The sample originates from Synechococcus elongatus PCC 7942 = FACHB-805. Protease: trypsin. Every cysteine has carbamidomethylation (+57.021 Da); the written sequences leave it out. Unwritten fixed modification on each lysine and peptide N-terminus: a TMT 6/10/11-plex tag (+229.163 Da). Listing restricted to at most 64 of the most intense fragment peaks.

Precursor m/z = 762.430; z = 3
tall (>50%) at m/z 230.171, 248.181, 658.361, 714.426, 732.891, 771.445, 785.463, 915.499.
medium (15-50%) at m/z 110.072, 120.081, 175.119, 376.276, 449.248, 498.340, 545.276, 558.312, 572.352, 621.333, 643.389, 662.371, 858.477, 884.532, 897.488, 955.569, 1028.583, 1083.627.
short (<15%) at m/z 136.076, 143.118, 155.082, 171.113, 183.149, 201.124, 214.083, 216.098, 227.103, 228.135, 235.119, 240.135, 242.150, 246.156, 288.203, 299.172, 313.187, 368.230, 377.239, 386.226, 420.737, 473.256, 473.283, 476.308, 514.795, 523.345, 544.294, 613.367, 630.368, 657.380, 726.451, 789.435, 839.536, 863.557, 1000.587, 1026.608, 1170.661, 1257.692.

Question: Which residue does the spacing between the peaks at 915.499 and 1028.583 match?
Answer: The separation is 113.084, consistent with leucine or isoleucine (L/I) at residue mass 113.084.

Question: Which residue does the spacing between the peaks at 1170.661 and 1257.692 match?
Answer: The residue mass of serine (S) is 87.032, which matches the gap of 87.031.

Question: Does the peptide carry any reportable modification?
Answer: Nope.

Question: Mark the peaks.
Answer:
  175.12 y1 +R
  246.16 y2 +A
  473.28 y4 +QV
  572.35 y5 +V
  643.39 y6 +A
  714.43 y7 +A
  785.46 y8 +A
  884.53 y9 +V
  955.57 y10 +A
  1026.61 y11 +A
  1083.63 y12 +G
  1170.66 y13 +S
  1257.69 y14 +S
  545.28 b3 +EEG
  658.36 b4 +L
  771.45 b5 +L
  858.48 b6 +S
  915.50 b7 +G
  1028.58 b8 +I
  897.49 b7-H2O
  630.37 a4
  1000.59 a8
  143.12 int. GL-CO
  171.11 int. GL
  201.12 int. LS
  216.10 int. SGA
  228.14 int. VQ
  242.15 int. AAV
  299.17 int. AVQ
  313.19 int. AAVA
  230.17 cleaved tag

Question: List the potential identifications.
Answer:
  EEGLLSGISSGAAVAAAVQVAR - very high

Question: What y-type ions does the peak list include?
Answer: y1, y2, y4, y5, y6, y7, y8, y9, y10, y11, y12, y13 and y14.

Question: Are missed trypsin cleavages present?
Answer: None were missed.

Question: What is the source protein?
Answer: Cysteine synthase (Synpcc7942_1466, Q31N73), residues 275 to 296.